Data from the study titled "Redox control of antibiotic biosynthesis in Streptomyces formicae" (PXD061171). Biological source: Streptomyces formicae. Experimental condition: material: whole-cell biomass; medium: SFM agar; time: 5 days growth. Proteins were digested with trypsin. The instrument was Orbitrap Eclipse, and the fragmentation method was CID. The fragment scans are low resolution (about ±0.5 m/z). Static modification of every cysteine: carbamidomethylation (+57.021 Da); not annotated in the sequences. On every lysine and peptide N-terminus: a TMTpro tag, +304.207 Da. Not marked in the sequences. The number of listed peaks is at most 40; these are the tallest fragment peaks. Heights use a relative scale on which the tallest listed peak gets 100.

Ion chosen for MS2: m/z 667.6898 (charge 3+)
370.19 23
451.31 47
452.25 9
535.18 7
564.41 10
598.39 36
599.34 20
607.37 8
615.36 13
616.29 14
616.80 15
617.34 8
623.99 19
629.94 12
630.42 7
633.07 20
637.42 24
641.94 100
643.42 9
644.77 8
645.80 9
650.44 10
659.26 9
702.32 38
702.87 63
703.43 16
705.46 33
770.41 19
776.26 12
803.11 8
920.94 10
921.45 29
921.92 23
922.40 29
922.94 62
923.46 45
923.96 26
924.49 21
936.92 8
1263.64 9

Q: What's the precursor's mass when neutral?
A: 2000.048 Da, obtained as 3 × (m/z − 1.00728).

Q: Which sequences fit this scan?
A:
  RYDESLYGDFK [near certain]

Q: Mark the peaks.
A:
ion	m/z
b3²⁺	370.19
y1	451.31
y1 isotope	452.25
b6²⁺	535.18
y2	598.39
b2-NH3 or b7-H2O²⁺	607.37
b7²⁺	616.80
b8²⁺	644.77
b9²⁺	702.32
y4	770.41
b10²⁺	776.26

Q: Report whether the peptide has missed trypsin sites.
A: 1; cleavage was missed after R1.